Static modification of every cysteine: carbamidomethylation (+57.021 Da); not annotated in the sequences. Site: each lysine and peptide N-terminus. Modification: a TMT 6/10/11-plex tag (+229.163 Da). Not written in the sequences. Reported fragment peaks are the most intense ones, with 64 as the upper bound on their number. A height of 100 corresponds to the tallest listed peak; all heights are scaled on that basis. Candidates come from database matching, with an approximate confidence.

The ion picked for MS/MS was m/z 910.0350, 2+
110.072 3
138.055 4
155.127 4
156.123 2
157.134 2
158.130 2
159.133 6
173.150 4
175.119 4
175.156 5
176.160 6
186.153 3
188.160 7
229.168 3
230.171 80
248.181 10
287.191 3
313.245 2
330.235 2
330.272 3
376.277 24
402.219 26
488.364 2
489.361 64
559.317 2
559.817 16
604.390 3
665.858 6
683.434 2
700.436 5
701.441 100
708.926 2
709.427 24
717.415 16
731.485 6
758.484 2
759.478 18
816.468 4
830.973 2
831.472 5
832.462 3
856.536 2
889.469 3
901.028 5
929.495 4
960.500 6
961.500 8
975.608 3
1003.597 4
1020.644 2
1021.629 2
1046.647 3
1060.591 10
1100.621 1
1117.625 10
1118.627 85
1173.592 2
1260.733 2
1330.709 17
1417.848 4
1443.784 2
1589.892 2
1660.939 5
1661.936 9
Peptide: GDKPFDPDLK
Estimated confidence: 99%
Chemical formula: C75[13C]12H138N15[15N]3O23; Theoretical neutral mass: 1818.0496 Da; Mass error: +3.2 ppm; Intensity explained: 78%; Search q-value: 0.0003; From protein: Alpha-2-antiplasmin (SERPINF2, P28800); Protein's organism: Bos taurus; Neutral mass: 1818.055 Da
Labelled peaks: 701.441 y4, 1118.627 b6, 230.171 intact tag, 489.361 y2, 402.219 b2, 709.427 y8(2+), 376.277 y1, 759.478 b3, 1330.709 b8, 717.415 DKPF internal, 559.817 b6(2+), 1060.591 y7, 731.485 a3, 665.858 b8(2+), 901.028 prec-H2O(2+), 1003.597 b5, 1417.848 y8, 816.468 y5, 975.608 a5, 604.390 y3, 287.191 b1, 1443.784 b9, 856.536 b4, 683.434 y4-H2O, 1100.621 b6-H2O

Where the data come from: Source species: Bos taurus. Naturally occurring bovine mastitis was studied by quantifying milk and serum proteome changes in healthy cows, cows with subclinical mastitis and cows with clinical mastitis. Samples from individual cows were TMT sixplex labelled together with a pooled internal standard and analysed by shotgun LC-MS/MS; these runs are the serum sets. Experimental condition: material: serum. Digest: trypsin. The data come from Q Exactive.